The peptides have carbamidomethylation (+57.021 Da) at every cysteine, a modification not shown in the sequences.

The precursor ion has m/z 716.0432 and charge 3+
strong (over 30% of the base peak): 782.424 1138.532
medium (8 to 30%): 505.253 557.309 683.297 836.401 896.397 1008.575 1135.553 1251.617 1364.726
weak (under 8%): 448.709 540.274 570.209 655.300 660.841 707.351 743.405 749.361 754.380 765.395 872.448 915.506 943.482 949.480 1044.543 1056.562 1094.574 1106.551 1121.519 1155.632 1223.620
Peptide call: HGCTNIVNLELLPQPPSTR, very likely
Modified residues: only the fixed ones | Formula: C92H152N28O29S | Theoretical neutral mass: 2145.1001 Da | Share of listed intensity explained: 78% | Cleavages seen: 8 of 18 | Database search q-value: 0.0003 | Neutral mass: 2145.108 Da | Order not shown by the fragments: H1-N5, V7-N8, P13-Q14, P15-R19
Annotated peaks:
ion	m/z
b8 2+	448.709
b9 2+	505.253
y5-NH3	540.274
y5	557.309
b5	570.209
a6	655.300
b6	683.297
y7-NH3	765.395
y7	782.424
b8	896.397
y9	1008.575
b10-NH3	1121.519
b10	1138.532
b11	1251.617
b12	1364.726

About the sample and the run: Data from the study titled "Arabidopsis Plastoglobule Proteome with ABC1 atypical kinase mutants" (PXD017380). Material from Arabidopsis thaliana was analysed. The sample: strain: Col-0; time: 2.5 weeks growth; medium: soil, 16 hour photoperiod. The digest was prepared with trypsin. The mass spectrometer used for acquisition was Q Exactive.